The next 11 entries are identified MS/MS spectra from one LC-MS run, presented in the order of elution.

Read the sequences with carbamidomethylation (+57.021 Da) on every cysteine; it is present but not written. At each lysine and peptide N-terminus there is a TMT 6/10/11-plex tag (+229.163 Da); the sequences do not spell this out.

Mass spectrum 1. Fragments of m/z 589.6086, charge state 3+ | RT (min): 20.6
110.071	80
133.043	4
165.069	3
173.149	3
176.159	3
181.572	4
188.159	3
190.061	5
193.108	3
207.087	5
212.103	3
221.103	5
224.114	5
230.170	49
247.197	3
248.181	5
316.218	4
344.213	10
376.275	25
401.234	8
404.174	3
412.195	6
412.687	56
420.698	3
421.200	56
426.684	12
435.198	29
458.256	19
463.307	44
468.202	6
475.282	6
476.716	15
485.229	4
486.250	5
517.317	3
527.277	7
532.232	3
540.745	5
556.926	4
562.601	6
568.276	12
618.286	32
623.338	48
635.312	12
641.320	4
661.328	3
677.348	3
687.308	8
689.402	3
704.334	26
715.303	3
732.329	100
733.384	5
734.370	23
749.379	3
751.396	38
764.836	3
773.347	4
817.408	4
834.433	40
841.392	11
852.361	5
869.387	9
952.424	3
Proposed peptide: NGGCNHM(+15.99)QCSK
Probability: 99%
Not ruled out: nothing close
Bond coverage: 10 of 10; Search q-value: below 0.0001
Assignments: b5 at 732.329; Imm-H at 110.071; intact tag at 230.170; y3 at 623.338; y2 at 463.307; y5-CH4SO at 834.433; y4 at 751.396; b4 at 618.286; b6²⁺ at 435.198; a5 at 704.334; y1 at 376.275; y4-NH3 at 734.370; b3 at 458.256; precursor-CH4SO³⁺ at 568.276; b6-NH3²⁺ at 426.684; a6 at 841.392; b1 at 344.213; b6 at 869.387; b2 at 401.234; y4-H2O at 733.384; b6-NH3 at 852.361; a1 at 316.218; Imm-C(cam) at 133.043; b5-NH3 at 715.303; b7-CH4SO at 952.424

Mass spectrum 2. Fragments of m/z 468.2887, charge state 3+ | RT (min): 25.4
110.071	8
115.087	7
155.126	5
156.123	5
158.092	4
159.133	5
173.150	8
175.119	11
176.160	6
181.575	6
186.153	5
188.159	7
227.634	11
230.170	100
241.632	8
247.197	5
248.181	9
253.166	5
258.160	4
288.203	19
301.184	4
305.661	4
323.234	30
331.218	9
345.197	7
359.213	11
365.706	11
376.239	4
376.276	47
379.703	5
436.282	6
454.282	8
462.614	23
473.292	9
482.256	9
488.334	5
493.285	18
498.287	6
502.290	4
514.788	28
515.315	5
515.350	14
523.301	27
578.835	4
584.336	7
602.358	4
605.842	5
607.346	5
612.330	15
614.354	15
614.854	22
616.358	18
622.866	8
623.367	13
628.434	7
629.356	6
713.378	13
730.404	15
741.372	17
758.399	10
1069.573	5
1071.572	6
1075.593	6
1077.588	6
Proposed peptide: ERNELRK
Probability: 95%
Not ruled out: nothing close
Bond coverage: 5 of 6; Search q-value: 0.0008
Assignments: intact tag at 230.170; y1 at 376.276; y3²⁺ at 323.234; precursor-NH3³⁺ at 462.614; b4-NH3 at 741.372; b3-NH3 at 612.330; a4 at 730.404; y2-NH3 at 515.350; b1 at 359.213; b4 at 758.399; a1 at 331.218; y3-NH3 at 628.434; b3 at 629.356; b2-NH3 at 498.287; b4²⁺ at 379.703; b2 at 515.315; b2²⁺ at 258.160

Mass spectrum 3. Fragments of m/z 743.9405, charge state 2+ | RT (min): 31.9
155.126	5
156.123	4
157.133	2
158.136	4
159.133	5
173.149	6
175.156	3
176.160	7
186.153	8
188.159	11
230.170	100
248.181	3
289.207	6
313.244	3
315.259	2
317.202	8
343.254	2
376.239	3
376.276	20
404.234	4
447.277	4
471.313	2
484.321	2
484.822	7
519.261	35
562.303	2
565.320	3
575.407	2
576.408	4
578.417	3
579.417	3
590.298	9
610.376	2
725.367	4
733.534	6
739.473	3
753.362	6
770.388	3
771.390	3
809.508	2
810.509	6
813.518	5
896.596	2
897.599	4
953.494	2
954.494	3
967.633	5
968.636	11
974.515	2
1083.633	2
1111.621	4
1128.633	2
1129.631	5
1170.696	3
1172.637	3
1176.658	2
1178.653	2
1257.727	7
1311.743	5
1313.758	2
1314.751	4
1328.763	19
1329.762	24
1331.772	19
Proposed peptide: LQQQQQQK
Probability: 90%
Not ruled out: nothing close
Bond coverage: 3 of 7; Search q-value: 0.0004
Assignments: intact tag at 230.170; y1 at 376.276; b7 at 1111.621; b2 at 471.313; b1 at 343.254; a1 at 315.259

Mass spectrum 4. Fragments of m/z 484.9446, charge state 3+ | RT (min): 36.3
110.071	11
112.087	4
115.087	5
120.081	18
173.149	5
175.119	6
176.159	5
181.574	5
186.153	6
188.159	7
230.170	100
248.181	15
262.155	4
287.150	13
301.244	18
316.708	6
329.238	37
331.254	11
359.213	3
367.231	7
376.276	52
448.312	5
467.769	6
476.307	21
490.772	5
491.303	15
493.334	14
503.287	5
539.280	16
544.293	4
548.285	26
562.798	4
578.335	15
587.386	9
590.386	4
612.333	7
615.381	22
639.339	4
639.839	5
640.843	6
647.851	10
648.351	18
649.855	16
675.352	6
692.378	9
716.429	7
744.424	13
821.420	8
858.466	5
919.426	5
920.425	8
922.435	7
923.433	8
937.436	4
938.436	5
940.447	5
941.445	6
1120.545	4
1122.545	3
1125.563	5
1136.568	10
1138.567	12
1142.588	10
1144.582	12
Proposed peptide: VFRENSDK
Probability: 99%
Not ruled out: nothing close
Bond coverage: 7 of 7; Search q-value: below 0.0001
Assignments: intact tag at 230.170; y1 at 376.276; b1 at 329.238; b3-NH3 at 615.381; b2 at 476.307; Imm-F at 120.081; a1 at 301.244; b7²⁺ at 539.280; y3 at 578.335; y2 at 491.303; b4-NH3 at 744.424; y4 at 692.378; y5 at 821.420; y4-NH3 at 675.352; b3²⁺ at 316.708; b5-NH3 at 858.466; a2 at 448.312; Imm-R-NH3 at 112.087; y7²⁺ at 562.798

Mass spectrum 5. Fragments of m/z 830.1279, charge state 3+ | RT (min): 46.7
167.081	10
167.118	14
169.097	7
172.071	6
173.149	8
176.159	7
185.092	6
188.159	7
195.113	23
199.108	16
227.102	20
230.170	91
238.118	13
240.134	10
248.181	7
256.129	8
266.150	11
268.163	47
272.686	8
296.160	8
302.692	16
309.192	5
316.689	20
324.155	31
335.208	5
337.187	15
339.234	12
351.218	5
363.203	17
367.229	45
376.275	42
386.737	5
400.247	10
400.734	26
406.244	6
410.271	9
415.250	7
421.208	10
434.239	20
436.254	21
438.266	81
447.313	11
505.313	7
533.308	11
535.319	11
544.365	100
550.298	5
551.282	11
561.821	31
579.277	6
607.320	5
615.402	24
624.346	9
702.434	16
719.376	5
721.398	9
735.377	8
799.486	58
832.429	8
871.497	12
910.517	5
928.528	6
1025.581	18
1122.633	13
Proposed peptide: HAPPPAAVNGQPPPEPSAPAK
Probability: 99%
Not ruled out: nothing close
Bond coverage: 15 of 20; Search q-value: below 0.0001
Assignments: y3 at 544.365; intact tag at 230.170; b2 at 438.266; y6 at 799.486; b3²⁺ at 268.163; b1 at 367.229; y1 at 376.275; y9²⁺ at 561.821; PPE internal at 324.155; b6²⁺ at 400.734; y4 at 615.402; PP internal at 195.113; b7²⁺ at 436.254; PPPAA internal at 434.239; PE internal at 227.102; b4²⁺ at 316.689; y8 at 1025.581; APPP internal at 363.203; y5 at 702.434; PE-CO internal at 199.108; PPAA internal at 337.187; PP-CO internal at 167.118; PSA-H2O internal at 238.118; y9 at 1122.633; b7 at 871.497; a1 at 339.234; b3 at 535.319; APP internal at 266.150; y2 at 447.313; PPPAAV internal at 533.308; y6²⁺ at 400.247; PPPE internal at 421.208; PAA internal at 240.134; PS-H2O internal at 167.081; a2 at 410.271; y3²⁺ at 272.686; PSA internal at 256.129; AP internal at 169.097; NG internal at 172.071; PPEPSA internal at 579.277; PS internal at 185.092; y7 at 928.528; y7-H2O at 910.517; PPAAVN internal at 550.298

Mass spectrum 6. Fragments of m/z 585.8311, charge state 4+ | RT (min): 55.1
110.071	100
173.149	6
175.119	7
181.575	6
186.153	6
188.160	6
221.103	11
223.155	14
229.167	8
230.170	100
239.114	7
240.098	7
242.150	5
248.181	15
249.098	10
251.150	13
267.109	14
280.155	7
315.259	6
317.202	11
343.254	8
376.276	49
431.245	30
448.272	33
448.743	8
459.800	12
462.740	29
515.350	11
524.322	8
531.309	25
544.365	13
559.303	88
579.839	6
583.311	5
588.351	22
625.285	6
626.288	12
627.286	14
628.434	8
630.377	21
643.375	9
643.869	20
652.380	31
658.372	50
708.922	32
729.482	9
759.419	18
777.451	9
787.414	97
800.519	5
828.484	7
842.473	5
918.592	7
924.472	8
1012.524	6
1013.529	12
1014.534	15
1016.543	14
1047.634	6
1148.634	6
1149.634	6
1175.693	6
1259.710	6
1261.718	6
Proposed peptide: SNQVEHLQQETATLRK
Probability: 99%
Not ruled out: nothing close
Bond coverage: 11 of 15; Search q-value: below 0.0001
Assignments: Imm-H at 110.071; intact tag at 230.170; b5 at 787.414; b3 at 559.303; b4 at 658.372; y1 at 376.276; y10²⁺ at 708.922; y9²⁺ at 652.380; b2 at 431.245; b6²⁺ at 462.740; a3 at 531.309; y8²⁺ at 588.351; a4 at 630.377; y9-NH3²⁺ at 643.869; a5 at 759.419; HL-CO internal at 223.155; EH internal at 267.109; HL internal at 251.150; y6²⁺ at 459.800; y2-NH3 at 515.350; b1 at 317.202; EH-H2O internal at 249.098; y11²⁺ at 777.451; y9-H2O²⁺ at 643.375; y4-NH3 at 729.482; y7²⁺ at 524.322; y3-NH3 at 628.434; b6 at 924.472; y6 at 918.592; EH-CO internal at 239.114; y7 at 1047.634; y8-NH3²⁺ at 579.839; y8 at 1175.693; b8²⁺ at 583.311; y5-NH3 at 800.519; LQ internal at 242.150

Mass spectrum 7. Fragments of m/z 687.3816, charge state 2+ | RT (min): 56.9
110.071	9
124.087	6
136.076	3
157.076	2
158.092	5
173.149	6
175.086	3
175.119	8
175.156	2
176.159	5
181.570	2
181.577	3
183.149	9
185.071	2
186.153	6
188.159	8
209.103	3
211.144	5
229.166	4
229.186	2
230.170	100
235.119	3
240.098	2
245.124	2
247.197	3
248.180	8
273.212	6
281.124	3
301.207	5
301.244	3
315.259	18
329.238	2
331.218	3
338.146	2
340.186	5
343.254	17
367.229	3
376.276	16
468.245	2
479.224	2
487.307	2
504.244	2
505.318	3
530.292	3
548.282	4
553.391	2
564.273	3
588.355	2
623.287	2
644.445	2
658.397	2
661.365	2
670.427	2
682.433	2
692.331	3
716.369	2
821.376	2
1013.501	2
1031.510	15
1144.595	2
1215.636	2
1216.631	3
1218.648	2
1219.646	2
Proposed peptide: LPLEQGTGSSR
Probability: 99%
Not ruled out: nothing close
Bond coverage: 5 of 10; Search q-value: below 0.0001
Assignments: intact tag at 230.170; a1 at 315.259; b1 at 343.254; y10 at 1031.510; y1 at 175.119; PLE internal at 340.186; y1-NH3 at 158.092; y7 at 692.331; y6 at 564.273; y8 at 821.376; y2-NH3 at 245.124; b4 at 682.433; b3 at 553.391; y10-H2O at 1013.501; PLEQ internal at 468.245

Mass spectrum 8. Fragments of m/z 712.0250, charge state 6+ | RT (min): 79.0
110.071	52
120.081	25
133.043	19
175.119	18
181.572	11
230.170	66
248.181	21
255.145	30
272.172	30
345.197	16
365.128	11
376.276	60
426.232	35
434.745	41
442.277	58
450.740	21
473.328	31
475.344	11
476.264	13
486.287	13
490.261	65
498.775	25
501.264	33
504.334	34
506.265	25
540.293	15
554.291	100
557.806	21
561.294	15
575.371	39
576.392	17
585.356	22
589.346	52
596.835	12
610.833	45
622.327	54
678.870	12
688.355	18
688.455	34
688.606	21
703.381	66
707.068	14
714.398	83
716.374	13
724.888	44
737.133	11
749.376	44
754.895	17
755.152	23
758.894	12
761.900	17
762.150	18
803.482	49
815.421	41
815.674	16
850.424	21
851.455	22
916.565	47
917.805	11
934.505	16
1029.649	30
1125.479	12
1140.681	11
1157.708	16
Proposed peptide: RQEGAETLELSADGRPVTTHTRDPPVVDCTCFGLPR
Probability: 90%
Not ruled out: nothing close
Bond coverage: 13 of 35; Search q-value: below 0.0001
Assignments: intact tag at 230.170; y4 at 442.277; b9²⁺ at 622.327; Imm-H at 110.071; y5 at 589.346; y6 at 749.376; b13²⁺ at 815.421; b7²⁺ at 501.264; y2-NH3 at 255.145; y2 at 272.172; Imm-F at 120.081; y7 at 850.424; b8²⁺ at 557.806; b6²⁺ at 450.740; Imm-C(cam) at 133.043; y1 at 175.119; b10²⁺ at 678.870; y9 at 1125.479; CFG internal at 365.128

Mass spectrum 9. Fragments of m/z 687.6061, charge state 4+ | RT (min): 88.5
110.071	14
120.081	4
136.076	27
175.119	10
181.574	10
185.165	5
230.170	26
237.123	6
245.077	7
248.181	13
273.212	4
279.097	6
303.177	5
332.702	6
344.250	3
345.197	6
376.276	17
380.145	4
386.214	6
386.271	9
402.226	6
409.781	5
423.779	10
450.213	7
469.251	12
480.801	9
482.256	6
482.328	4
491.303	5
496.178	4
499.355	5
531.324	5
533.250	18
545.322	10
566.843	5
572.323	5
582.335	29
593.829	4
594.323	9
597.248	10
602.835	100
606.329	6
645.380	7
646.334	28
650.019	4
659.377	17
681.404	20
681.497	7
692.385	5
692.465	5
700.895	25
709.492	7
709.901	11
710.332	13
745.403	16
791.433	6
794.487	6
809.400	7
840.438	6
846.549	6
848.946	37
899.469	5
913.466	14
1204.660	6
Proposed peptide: RIPIHNEDITYDELVLM(+15.99)M(+15.99)QR
Probability: 99%
Not ruled out: nothing close
Bond coverage: 18 of 19; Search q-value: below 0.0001
Assignments: b8²⁺ at 602.835; b12²⁺ at 848.946; y5-CH4SO at 646.334; Imm-Y at 136.076; intact tag at 230.170; b10-H2O²⁺ at 700.895; y4-CH4SO at 533.250; b9²⁺ at 659.377; y6-CH4SO at 745.403; Imm-H at 110.071; b13²⁺ at 913.466; y5 at 710.332; b10²⁺ at 709.901; b7²⁺ at 545.322; y1 at 175.119; b5²⁺ at 423.779; y4 at 597.248; b1 at 386.271; b8-NH3²⁺ at 594.323; b6²⁺ at 480.801; a4 at 681.497; y6 at 809.400; ED internal at 245.077; b4 at 709.492; y3 at 450.213; b8³⁺ at 402.226; YD internal at 279.097; y3-CH4SO at 386.214; b12-NH3²⁺ at 840.438; b5 at 846.549; b8 at 1204.660; b11²⁺ at 791.433; b2 at 499.355; y2 at 303.177; b4-NH3 at 692.465; TYD internal at 380.145; HNED internal at 496.178; b2-NH3 at 482.328; b8-H2O²⁺ at 593.829

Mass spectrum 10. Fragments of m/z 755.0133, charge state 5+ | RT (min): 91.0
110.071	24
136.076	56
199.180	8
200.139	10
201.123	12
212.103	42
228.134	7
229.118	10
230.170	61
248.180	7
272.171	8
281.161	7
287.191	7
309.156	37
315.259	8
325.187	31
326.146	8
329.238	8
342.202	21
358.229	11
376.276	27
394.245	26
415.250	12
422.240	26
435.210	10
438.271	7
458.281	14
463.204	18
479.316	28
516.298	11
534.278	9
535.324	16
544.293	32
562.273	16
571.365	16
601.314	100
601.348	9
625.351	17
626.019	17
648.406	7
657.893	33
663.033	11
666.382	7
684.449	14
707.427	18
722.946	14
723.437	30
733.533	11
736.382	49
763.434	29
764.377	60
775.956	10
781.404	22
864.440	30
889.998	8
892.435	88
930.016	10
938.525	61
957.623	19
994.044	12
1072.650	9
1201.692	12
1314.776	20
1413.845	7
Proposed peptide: GAGEGYQPPNIILDIQPGGNHVIEDSHKK
Probability: 99%
Not ruled out: nothing close
Bond coverage: 17 of 28; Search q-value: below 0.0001
Assignments: b5 at 601.314; b7 at 892.435; intact tag at 230.170; y13²⁺ at 938.525; b6 at 764.377; Imm-Y at 136.076; a6 at 736.382; PN internal at 212.103; PPN internal at 309.156; y7²⁺ at 657.893; b4 at 544.293; PNI internal at 325.187; a7 at 864.440; y4²⁺ at 479.316; y1 at 376.276; PPNI internal at 422.240; Imm-H at 110.071; ILD internal at 342.202; y7 at 1314.776; y4 at 957.623; y8²⁺ at 707.427; PGGNH internal at 463.204; y13³⁺ at 626.019; PPNII internal at 535.324; PGGNHV internal at 562.273; y6 at 1201.692; b3 at 415.250; LD-CO internal at 201.123; y14-NH3²⁺ at 994.044; y2 at 733.533; b2 at 358.229; a4 at 516.298; y13-NH3²⁺ at 930.016; NI-CO internal at 200.139; LD internal at 229.118; y9²⁺ at 775.956; y5 at 1072.650; y6²⁺ at 601.348; PGGN internal at 326.146; y12²⁺ at 889.998; PNII internal at 438.271; NI internal at 228.134; y8 at 1413.845; b1 at 287.191; PNIILD internal at 666.382; PPNIIL internal at 648.406

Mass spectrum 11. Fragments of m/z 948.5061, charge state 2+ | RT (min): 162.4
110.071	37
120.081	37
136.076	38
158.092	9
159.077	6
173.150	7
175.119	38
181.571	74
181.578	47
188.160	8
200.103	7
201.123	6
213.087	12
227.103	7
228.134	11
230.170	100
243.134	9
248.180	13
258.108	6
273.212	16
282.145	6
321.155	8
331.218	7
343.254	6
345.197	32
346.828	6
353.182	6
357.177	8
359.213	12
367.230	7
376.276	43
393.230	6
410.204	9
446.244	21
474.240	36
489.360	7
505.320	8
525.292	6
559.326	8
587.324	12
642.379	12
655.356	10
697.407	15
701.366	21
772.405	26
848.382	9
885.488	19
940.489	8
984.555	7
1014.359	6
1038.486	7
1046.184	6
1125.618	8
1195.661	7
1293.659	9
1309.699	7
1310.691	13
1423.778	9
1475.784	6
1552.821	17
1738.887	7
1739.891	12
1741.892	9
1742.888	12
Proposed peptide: DEINALVQELGFYR
Probability: 99%
Not ruled out: nothing close
Bond coverage: 9 of 13; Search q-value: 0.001
Assignments: intact tag at 230.170; y1 at 175.119; Imm-Y at 136.076; Imm-F at 120.081; b2 at 474.240; b1 at 345.197; b5 at 772.405; b4 at 701.366; a2 at 446.244; b6 at 885.488; b3 at 587.324; y5 at 655.356; y1-NH3 at 158.092; y2-NH3 at 321.155; EIN internal at 357.177; a3 at 559.326; b7 at 984.555; y11 at 1309.699

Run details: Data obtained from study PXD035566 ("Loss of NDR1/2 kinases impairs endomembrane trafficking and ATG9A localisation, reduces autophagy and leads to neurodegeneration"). The sample was prepared from Mus musculus. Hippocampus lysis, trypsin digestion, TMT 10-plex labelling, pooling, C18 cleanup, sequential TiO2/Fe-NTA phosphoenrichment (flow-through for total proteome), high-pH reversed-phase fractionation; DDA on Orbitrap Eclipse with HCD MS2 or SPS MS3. Conditions of this sample: strain: C57BL/6J background; material: hippocampus; time: postnatal day 20; extract: total proteome (phospho-enrichment flow-through), high-pH reversed-phase fraction; tmt mix: 5 control and 5 Ndr1/2 double knockout hippocampi; fraction: high-pH fraction 4. The protease here was trypsin. Run on Orbitrap Eclipse, fragmented with HCD.